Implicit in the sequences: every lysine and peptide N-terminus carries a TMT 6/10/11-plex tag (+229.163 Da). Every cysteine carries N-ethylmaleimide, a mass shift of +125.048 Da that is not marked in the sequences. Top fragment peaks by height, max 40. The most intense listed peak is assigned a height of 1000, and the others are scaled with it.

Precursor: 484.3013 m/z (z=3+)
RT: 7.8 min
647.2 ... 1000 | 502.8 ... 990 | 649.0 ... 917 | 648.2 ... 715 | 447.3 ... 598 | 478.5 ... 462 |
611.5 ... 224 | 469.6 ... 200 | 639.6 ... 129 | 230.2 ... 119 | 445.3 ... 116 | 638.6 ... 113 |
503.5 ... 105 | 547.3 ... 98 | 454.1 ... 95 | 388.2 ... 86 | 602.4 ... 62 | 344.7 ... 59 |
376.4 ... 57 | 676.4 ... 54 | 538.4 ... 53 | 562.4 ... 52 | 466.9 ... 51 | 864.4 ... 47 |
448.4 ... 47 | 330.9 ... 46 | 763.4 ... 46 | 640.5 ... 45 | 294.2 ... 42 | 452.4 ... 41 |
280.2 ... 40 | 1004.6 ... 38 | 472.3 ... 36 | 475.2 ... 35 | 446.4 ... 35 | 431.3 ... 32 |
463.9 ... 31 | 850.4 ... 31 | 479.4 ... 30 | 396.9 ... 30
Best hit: KTSNDAK (0.99)
Modified residues: only the fixed ones; Cleavages seen: 6 of 6; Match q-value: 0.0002; Organism: Mus musculus; Measured neutral mass: 1449.882 Da; Order not shown by the fragments: none
Peak identities:
y1 376.4
y2 447.3
y3 562.4
y4 676.4
y5 763.4
y6 864.4
b1^2+ 294.2
b2^2+ 344.7
b3^2+ 388.2
b4^2+ 445.3
b5 1004.6
b5^2+ 502.8
b6^2+ 538.4
precursor-H2O^3+ 478.5
y2 isotope 448.4

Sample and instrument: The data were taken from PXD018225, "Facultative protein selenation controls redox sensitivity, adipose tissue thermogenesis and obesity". Derived from Mus musculus. The proteins were cleaved with trypsin. The measurements used LTQ Orbitrap Velos as the mass spectrometer and CID for fragmentation. Expect fragment mass errors of up to 0.5 m/z.